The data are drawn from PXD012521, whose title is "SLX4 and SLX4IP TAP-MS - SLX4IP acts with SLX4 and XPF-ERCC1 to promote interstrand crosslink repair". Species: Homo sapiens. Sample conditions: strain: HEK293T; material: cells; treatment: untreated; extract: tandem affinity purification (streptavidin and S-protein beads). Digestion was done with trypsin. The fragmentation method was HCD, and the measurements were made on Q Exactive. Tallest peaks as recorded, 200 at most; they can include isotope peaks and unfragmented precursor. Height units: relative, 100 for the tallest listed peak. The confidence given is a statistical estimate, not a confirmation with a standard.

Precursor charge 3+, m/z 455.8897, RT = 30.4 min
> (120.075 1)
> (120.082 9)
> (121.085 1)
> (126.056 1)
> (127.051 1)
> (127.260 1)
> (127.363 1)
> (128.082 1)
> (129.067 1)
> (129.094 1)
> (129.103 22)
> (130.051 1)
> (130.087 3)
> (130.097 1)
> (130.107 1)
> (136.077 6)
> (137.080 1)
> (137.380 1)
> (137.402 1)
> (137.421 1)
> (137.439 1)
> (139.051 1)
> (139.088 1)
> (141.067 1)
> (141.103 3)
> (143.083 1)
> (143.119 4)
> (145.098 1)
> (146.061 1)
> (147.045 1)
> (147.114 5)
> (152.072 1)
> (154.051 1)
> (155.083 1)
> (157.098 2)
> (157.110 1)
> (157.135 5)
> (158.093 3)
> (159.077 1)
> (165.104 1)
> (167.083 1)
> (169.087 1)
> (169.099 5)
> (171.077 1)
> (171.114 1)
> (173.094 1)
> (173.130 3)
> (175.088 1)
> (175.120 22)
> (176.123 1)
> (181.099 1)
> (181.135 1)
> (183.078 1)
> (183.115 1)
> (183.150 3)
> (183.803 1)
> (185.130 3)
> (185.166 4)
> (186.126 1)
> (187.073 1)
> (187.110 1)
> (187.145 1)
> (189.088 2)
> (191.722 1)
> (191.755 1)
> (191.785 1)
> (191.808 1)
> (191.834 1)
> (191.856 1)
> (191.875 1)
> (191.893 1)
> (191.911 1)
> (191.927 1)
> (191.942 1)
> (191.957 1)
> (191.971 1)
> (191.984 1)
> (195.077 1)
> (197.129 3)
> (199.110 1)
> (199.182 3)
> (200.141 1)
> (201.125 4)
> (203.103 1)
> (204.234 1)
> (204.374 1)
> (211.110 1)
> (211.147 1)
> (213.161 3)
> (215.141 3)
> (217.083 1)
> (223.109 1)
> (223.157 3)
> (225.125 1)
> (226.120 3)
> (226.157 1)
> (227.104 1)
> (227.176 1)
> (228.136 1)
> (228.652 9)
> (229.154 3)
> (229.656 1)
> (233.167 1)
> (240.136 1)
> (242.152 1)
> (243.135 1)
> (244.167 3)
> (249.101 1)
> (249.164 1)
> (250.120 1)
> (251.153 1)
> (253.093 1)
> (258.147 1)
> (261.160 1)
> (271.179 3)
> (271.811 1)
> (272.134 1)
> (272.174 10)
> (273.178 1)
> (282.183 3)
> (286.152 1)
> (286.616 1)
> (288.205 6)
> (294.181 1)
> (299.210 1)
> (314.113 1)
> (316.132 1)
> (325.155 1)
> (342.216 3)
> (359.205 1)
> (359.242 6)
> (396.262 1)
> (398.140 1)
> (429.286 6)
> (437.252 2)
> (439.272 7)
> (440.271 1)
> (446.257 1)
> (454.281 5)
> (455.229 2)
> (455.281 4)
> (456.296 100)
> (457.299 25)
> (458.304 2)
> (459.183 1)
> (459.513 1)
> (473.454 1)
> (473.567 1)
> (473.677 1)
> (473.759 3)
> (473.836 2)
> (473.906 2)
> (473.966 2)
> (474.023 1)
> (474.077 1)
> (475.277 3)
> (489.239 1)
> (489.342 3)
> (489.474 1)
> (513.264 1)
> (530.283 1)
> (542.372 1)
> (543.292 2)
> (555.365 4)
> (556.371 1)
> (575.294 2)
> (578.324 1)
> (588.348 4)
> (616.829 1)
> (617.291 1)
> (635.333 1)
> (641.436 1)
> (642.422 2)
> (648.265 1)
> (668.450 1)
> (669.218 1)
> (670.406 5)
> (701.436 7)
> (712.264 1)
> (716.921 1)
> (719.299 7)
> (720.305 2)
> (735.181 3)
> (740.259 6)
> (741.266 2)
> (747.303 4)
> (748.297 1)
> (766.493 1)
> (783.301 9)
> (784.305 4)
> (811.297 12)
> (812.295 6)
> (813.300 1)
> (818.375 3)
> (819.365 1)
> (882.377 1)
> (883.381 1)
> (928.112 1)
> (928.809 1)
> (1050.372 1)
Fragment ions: 175.120 = y(1) +R | 288.205 = y(2) +L | 359.242 = y(3) +A | 228.652 = y(4)(2+) +P | 555.365 = y(5) +V | 575.294 = y(11)(2+) | 217.083 = b(2) +SE | 669.218 = b(6) | 740.259 = b(7) +A | 811.297 = b(8) +A | 157.110 = y(1)-H2O | 158.093 = y(1)-NH3 | 271.179 = y(2)-NH3 | 342.216 = y(3)-NH3 | 439.272 = y(4)-NH3 | 189.088 = a(2) | 712.264 = a(7) | 783.301 = a(8) | 242.152 = int AAV | 282.183 = int PAL | 176.123 = y(1) iso1 | 229.154 = y(4)(2+) iso1 | 229.656 = y(4)(2+) iso2 | 440.271 = y(4)-NH3 iso1 | 556.371 = y(5) iso1 | 741.266 = b(7) iso1 | 784.305 = a(8) iso1 | 812.295 = b(8) iso1 | 813.300 = b(8) iso2
Rank 1: SEMEP(+15.99)GAAVPALR with a sodium ion in place of a proton (+21.982 Da) (unlocalised)
Estimated confidence: tentative
Also possible: SEM(+15.99)EPGAAVPALR plus a sodium ion in place of a proton (+21.982 Da), site not determined (speculative)
Protein's organism: Homo sapiens